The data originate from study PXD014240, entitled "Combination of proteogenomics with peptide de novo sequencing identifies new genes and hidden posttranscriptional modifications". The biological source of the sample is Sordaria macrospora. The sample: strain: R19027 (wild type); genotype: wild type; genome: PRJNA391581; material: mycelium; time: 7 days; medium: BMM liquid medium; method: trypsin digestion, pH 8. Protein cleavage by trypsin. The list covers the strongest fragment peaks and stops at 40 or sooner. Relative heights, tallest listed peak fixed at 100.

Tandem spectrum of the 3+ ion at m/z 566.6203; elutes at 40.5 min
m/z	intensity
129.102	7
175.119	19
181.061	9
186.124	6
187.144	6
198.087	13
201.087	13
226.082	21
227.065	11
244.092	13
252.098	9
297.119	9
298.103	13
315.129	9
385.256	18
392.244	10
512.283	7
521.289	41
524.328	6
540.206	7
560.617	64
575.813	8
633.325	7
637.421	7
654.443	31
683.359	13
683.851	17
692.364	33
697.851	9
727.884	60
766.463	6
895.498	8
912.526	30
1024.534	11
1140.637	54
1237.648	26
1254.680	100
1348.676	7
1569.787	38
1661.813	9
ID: QDAENVEEELRPLR
Est. probability: 99%
Mods: none
Monoisotopic mass: 1696.8380 Da
Matched intensity: 88%
Cleavages seen: 11 of 13
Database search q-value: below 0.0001
Organism: Sordaria macrospora
Neutral mass: 1696.839 Da
Stretches of unproven order: L10-R11, P12-L13
Peaks accounted for: {"1254.68": "y10", "560.62": "precursor-H2O^3", "727.88": "y12^2", "1140.64": "y9", "521.29": "y8^2", "1569.79": "y13", "692.36": "y11^2", "654.44": "y5", "912.53": "y7", "1237.65": "y10-NH3", "226.08": "b2-H2O", "175.12": "y1", "385.26": "y3", "683.85": "y11-NH3^2", "683.36": "y11-H2O^2", "244.09": "b2", "298.10": "b3-NH3", "201.09": "internal-AE", "1024.53": "y8-NH3", "227.07": "b2-NH3", "392.24": "y6^2", "315.13": "b3", "297.12": "b3-H2O", "895.50": "y7-NH3", "512.28": "y8-H2O^2", "637.42": "y5-NH3", "540.21": "b5-H2O", "766.46": "y6-NH3", "524.33": "y4-NH3"}